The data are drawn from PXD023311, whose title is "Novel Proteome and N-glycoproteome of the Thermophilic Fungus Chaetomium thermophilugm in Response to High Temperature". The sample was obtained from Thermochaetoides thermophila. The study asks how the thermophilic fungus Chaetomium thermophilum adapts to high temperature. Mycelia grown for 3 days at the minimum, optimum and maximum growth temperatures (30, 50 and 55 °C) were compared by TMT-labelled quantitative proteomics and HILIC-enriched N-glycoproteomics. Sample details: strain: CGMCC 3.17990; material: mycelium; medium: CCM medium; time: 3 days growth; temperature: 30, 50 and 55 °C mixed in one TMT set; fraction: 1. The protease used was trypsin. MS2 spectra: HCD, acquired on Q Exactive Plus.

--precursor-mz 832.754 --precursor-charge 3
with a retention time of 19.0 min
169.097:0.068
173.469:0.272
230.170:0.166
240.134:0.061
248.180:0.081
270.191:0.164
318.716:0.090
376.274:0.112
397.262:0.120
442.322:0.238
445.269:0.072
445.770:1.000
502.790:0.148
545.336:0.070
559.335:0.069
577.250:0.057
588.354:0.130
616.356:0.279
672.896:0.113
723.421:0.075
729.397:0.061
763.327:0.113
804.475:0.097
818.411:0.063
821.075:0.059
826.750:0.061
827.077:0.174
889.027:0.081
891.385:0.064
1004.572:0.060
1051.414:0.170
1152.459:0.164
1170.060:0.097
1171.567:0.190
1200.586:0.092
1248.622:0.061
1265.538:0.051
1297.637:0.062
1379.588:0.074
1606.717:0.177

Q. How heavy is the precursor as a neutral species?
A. It comes to 2495.240 Da, via (m/z − 1.00728) × 3.

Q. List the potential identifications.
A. [+229.1629]-K[+229.1629]STN[+0.9840]NLNLTC[+57.0215]QWNQC[+57.0215]R
Estimated confidence: good

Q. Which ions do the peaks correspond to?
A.
577.250: y4
763.327: y5
891.385: y6
1051.414: y7
1152.459: y8
1265.538: y9
1379.588: y10
1606.717: y12
445.770: b4 2+
1004.572: b5
502.790: b5 2+
559.335: b6 2+
616.356: b7 2+
672.896: b8 2+
723.421: b9 2+
826.750: precursor-H2O 3+
827.077: precursor-NH3 3+
1248.622: precursor 2+
230.170: intact tag